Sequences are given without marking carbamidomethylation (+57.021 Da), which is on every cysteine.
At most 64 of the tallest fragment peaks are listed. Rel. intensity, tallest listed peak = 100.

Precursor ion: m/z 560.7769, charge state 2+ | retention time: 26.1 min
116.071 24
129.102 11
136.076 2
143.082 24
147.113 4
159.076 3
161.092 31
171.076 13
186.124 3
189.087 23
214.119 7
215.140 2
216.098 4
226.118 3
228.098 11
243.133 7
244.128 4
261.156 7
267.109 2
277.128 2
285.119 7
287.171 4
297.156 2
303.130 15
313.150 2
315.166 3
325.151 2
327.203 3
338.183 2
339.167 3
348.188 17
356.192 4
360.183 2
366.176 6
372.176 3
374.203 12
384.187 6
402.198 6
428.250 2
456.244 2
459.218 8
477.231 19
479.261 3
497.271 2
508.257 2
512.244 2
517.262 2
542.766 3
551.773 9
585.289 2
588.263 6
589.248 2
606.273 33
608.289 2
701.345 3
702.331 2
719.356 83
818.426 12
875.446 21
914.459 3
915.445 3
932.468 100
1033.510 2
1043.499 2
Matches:
* STGGVLEESNK - 0.99
Mods: none
Molecular formula: C45H77N13O20
Calculated mass: 1119.5408 Da
Precursor mass error: -1.4 ppm
Explained intensity: 83%
Protein match: Protein-lysine methyltransferase METTL21C (METTL21C, Q5VZV1)
Observed mass: 1119.539 Da
Order not shown by the fragments: none
Assigned peaks: 932.468 (y9+); 719.356 (y6+); 606.273 (y5+); 161.092 (a2+); 189.087 (b2+); 875.446 (y8+); 477.231 (y4+); 348.188 (y3+); 303.130 (b4+); 171.076 (b2-H2O+); 374.203 (a5+); 818.426 (y7+); 129.102 (y1-H2O+); 228.098 (b3-H2O+); 551.773 (precursor-H2O++); 459.218 (y4-H2O+); 214.119 (GGV internal); 261.156 (y2+); 243.133 (LE internal); 285.119 (b4-H2O+); 588.263 (y5-H2O+); 402.198 (b5+); 384.187 (b5-H2O+); 216.098 (TGG internal); 147.113 (y1+); 244.128 (y2-NH3+); 914.459 (y9-H2O+); 915.445 (y9-NH3+); 315.166 (TGGV internal); 159.076 (TG internal); 372.176 (LEE internal); 327.203 (GGVL internal); 701.345 (y6-H2O+); 508.257 (y10-H2O++); 702.331 (y6-NH3+); 1033.510 (y10+); 589.248 (y5-NH3+); 215.140 (LE-CO internal); 360.183 (y6++); 497.271 (b6-H2O+); 517.262 (y10++)

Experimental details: Source species: Homo sapiens. MS2 fragmentation method: HCD.